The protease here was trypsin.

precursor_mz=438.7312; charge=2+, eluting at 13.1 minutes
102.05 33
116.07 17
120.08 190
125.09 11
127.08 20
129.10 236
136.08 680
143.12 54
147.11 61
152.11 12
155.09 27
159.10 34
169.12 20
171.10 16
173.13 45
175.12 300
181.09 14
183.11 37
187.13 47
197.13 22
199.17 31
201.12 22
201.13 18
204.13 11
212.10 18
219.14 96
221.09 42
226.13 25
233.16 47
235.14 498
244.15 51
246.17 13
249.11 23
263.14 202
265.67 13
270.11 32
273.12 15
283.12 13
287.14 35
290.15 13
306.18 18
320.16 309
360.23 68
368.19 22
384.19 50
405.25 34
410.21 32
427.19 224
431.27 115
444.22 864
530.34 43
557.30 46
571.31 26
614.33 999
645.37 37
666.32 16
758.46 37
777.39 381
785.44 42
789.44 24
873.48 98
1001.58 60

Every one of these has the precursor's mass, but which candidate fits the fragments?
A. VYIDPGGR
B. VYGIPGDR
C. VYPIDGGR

Final answer: B, VYGIPGDR. Number of matched b and y ions: 4 for A, 8 for B and 4 for C.

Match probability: 99%
Identified fragments: imm(Y) 136.08; y1 175.12; internal YG 221.09; a2 235.14; b2 263.14; internal PGD 270.11; y2-17 273.12; y2 290.15; b3 320.16; y4-17 427.19; y4 444.22; y5 557.30; y6 614.33; y7 777.39